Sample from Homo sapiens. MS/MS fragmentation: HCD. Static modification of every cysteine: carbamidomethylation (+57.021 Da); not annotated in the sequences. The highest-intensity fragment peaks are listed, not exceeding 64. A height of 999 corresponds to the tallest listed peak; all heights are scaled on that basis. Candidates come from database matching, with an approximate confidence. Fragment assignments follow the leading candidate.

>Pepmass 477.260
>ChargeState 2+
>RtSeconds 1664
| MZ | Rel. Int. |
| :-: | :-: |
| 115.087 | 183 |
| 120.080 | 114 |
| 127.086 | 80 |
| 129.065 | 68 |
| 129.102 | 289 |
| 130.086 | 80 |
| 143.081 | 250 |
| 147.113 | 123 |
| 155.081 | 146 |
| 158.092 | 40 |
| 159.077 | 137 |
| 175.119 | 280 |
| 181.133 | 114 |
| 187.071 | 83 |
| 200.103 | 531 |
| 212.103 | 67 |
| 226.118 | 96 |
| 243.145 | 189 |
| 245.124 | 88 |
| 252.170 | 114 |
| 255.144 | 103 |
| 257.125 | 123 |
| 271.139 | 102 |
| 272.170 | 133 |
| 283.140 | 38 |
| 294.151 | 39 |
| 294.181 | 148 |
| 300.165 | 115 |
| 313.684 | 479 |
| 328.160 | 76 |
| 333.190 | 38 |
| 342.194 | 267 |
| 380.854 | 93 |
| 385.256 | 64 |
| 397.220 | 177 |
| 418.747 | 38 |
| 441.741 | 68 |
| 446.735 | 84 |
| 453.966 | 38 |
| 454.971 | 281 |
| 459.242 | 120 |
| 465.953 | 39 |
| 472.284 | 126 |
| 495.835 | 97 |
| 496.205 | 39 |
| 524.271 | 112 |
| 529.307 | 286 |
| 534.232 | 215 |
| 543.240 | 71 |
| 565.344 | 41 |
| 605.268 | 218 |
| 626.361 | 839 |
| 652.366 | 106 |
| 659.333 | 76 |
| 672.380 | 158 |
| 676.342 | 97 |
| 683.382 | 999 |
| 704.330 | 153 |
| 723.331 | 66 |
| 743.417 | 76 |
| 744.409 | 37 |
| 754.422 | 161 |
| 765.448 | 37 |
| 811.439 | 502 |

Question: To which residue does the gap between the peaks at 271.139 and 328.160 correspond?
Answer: The separation is 57.021, consistent with glycine (G) at residue mass 57.021.

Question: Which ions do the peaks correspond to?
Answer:
- 175.119: y1+
- 272.170: y2+
- 385.256: y3+
- 472.284: y4+
- 529.307: y5+
- 626.361: y6+
- 313.684: y6++
- 683.382: y7+
- 342.194: y7++
- 754.422: y8+
- 811.439: y9+
- 441.741: y10++
- 143.081: b2+
- 200.103: b3+
- 271.139: b4+
- 328.160: b5+
- 158.092: y1-NH3+
- 255.144: y2-NH3+
- 333.190: y7-H2O++
- 397.220: y9-H2O++
- 115.087: a2+
- 243.145: a4+
- 300.165: a5+
- 127.086: internal GP-CO
- 129.065: internal AG
- 155.081: internal GP
- 212.103: internal GPG
- 226.118: internal AGP
- 257.125: internal AGAG
- 283.140: internal GAGP

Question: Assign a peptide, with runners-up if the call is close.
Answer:
- AAGAGPGSLPR - confident, 99%

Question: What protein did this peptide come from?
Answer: Nephrocystin-3 (NPHP3, Q7Z494), residues 52 to 62.

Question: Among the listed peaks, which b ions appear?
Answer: b2, b3, b4 and b5.